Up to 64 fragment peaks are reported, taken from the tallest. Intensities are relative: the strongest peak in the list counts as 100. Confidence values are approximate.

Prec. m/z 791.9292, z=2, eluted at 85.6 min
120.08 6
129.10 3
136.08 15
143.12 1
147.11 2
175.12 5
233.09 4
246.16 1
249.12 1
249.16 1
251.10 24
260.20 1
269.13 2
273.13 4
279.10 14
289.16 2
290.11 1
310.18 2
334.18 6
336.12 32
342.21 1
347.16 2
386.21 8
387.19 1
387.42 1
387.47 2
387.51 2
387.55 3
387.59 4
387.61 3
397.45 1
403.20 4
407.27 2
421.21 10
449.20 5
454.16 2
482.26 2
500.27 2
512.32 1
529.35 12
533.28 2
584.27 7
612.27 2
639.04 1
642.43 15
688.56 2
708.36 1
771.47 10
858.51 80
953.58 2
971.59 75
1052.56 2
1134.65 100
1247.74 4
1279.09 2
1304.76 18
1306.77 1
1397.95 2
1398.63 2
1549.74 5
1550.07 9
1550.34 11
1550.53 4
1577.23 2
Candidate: N(deam)YGLYISELGLLAR
ID confidence: 0.98
PTMs: deamidation on N1 | Matched intensity: 79% | Bonds covered: 10 of 13 | Precursor neutral mass: 1581.844 Da
Ions assigned: imm. Y (136.08); y1 (175.12); y2 (246.16); a2 (251.10); b2 (279.10); internal YGL (334.18); b3 (336.12); y3-NH3 (342.21); internal SELG (387.19); a4 (421.21); b4 (449.20); y5-NH3 (512.32); y5 (529.35); a5 (584.27); b5 (612.27); y6 (642.43); y7 (771.47); y8 (858.51); y9-H2O (953.58); y9 (971.59); y10 (1134.65); y11 (1247.74); y12 (1304.76)

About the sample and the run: Comparative genomics of bovine digital dermatitis treponemes, human treponemes and a bovine gastrointestinal treponeme, supported by shotgun proteomics of the sequenced strains grown in routine culture. Proteomes were used to confirm expression of genes unique to bovine strains, such as the phosphate utilisation cluster and the mannuronic acid sugar pathway. Conditions of this sample: organism: Treponema phagedenis; material: cell pellet. The digestion used trypsin. What were the spectra measured on? Q Exactive.